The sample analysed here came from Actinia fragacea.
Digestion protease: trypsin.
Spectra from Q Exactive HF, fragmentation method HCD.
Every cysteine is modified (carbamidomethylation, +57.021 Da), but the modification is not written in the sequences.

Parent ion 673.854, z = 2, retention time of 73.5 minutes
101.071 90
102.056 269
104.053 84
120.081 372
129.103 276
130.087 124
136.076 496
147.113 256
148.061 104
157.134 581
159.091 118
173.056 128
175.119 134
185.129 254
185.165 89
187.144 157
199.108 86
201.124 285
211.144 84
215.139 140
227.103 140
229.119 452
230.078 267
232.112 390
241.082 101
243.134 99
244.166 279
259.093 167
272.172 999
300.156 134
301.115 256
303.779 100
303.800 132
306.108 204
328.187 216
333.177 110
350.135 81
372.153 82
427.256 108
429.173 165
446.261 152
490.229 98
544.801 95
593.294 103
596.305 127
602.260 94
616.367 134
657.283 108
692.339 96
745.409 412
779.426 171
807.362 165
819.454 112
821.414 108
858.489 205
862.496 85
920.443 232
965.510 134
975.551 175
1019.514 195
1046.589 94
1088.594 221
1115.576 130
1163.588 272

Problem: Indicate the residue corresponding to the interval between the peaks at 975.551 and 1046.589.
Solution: Gap of 71.038 observed, consistent with residue mass 71.037 for alanine (A).

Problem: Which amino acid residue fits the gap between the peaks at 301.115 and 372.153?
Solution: They sit 71.038 apart, and that matches alanine (A) (residue mass 71.037).

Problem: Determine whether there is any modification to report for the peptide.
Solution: Yes, namely carbamylation on the N-terminus.

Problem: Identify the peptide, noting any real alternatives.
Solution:
  [Carbamyl]-EGAAGVILFSDPK, 90%

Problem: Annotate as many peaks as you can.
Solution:
102.06 immonium E
120.08 immonium F
129.10 y1-H2O
130.09 y1-NH3
147.11 y1
173.06 b1
230.08 b2
244.17 y2
301.12 b3
372.15 b4
429.17 b5
593.29 y5
975.55 y9
1046.59 y10

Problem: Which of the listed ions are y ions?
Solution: y1, y2, y5, y9 and y10.

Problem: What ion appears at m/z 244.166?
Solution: What appears at m/z 244.166 is y2, namely the last 2 residues (PK), charge 1+.

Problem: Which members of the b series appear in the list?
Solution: b1, b2, b3, b4 and b5.